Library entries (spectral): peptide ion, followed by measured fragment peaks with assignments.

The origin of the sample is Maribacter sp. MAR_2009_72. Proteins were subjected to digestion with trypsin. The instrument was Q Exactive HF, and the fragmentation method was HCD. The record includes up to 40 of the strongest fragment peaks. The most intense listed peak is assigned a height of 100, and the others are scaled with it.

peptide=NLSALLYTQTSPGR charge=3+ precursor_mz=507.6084
120.081 18
129.103 16
136.076 70 imm. Y
155.118 13
159.077 13 SA internal
165.101 10 y3 2+
175.119 15 y1
183.114 20
200.139 100 a2
213.376 7
228.135 35 b2
230.114 12 TQ internal
254.150 9 LSA-H2O internal
272.161 34 LSA internal
297.156 9 b3-H2O
312.167 15 y3-NH3
314.165 9 y6-H2O 2+
329.193 42 y3
364.691 10 y7-H2O 2+
367.235 7
368.194 11 b4-H2O
385.245 12 LSAL internal
386.202 10 b4
416.225 45 y4
446.222 10 y8-H2O 2+
482.261 8 b5-NH3
499.285 12 b5
517.273 74 y5
595.346 10 b6-NH3
612.372 8 b6
627.318 11 y6-H2O
628.308 19 y6-NH3
645.331 41 y6
646.344 11
728.369 15 y7-H2O
746.379 36 y7
891.429 27 y8-H2O
909.442 25 y8
1004.518 12 y9-H2O
1022.517 8 y9
P(correct): 99%